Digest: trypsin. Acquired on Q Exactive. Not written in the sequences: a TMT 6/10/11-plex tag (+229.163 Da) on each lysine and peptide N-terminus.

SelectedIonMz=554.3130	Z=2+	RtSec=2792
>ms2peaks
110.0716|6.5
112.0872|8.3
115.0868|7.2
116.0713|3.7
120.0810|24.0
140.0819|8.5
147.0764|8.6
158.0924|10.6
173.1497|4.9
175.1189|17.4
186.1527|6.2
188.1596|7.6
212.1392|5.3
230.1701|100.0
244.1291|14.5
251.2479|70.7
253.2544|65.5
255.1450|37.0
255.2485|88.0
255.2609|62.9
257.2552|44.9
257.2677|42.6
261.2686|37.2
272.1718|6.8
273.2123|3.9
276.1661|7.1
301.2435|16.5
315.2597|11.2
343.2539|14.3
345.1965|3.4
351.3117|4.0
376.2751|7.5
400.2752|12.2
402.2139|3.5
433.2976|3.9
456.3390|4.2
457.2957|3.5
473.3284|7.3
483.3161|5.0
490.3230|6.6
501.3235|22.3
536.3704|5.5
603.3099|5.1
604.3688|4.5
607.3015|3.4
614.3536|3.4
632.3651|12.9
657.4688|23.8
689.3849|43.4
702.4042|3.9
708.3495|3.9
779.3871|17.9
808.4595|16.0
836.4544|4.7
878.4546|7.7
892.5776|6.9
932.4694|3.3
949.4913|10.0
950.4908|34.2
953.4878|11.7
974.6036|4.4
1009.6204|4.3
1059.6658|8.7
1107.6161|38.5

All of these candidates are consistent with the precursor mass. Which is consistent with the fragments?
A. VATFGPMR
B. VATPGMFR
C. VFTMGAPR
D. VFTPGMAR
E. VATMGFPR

Answer: E
Ion types: b and y; matched: 6 for A, 6 for B, 4 for C, 2 for D and 10 for E.

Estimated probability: 0.99
Fragment annotation: imm(R-NH3) (112.0872); imm(F) (120.0810); y1-NH3 (158.0924); y1 (175.1189); whole tag (230.1701); y2-NH3 (255.1450); y2 (272.1718); a1 (301.2435); b2 (400.2752); y3-NH3 (402.2139); a3 (473.3284); b3-H2O (483.3161); b3 (501.3235); a4 (604.3688); y5 (607.3015); b4-H2O (614.3536); b4 (632.3651); b5 (689.3849); y6 (708.3495); y7 (779.3871); a6 (808.4595); b6 (836.4544); prec (1107.6161)